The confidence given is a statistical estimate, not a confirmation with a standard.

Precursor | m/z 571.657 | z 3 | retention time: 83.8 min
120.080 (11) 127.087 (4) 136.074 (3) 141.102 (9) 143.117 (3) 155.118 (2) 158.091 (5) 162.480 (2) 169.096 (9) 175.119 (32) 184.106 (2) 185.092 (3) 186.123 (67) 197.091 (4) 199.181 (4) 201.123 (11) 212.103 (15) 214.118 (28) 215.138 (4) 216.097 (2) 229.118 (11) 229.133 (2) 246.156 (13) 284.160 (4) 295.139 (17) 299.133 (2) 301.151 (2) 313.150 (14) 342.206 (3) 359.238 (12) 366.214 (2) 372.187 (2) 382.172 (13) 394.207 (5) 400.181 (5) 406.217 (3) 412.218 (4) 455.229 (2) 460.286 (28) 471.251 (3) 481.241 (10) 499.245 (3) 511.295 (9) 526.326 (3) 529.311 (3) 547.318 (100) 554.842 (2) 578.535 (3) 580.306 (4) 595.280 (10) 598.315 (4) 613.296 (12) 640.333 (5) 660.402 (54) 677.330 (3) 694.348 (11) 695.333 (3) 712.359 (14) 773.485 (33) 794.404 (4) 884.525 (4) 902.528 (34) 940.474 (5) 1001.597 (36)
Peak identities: {"y1-NH3": 158.091, "y1": 175.119, "internal-PN-CO": 184.106, "internal-SP": 185.092, "a2": 186.123, "b2-NH3": 197.091, "internal-TV": 201.123, "internal-PN": 212.103, "b2": 214.118, "internal-TI": 215.138, "internal-NT": 216.097, "internal-VE": 229.118, "y2": 246.156, "internal-VSP": 284.160, "internal-PNT-H2O": 295.139, "internal-SPN": 299.133, "b3": 301.151, "internal-PNT": 313.150, "y3": 359.238, "internal-SPNT": 400.181, "internal-PNTV": 412.218, "y4": 460.286, "y5-H2O": 529.311, "y5": 547.318, "b6-H2O": 595.280, "b6": 613.296, "internal-PNTVVE": 640.333, "y6": 660.402, "b7-H2O": 694.348, "b7-NH3": 695.333, "b7": 712.359, "y7": 773.485, "b8-NH3": 794.404, "y8-H2O": 884.525, "y8": 902.528, "b9": 940.474, "y9": 1001.597}
Suggested sequence: NVSPNTVVELLSTIAR
Confidence in the match: 99%
PTMs: none | Formula: C74H129N21O25 | Theoretical neutral mass: 1711.9468 Da | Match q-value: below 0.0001 | Residues whose order the peaks leave open: N1-V2, P4-T6

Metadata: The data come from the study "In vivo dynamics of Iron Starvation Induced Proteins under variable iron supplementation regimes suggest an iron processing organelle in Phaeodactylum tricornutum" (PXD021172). Derived from Phaeodactylum tricornutum. Peptides were produced with trypsin as the protease. MS used: Q Exactive Plus.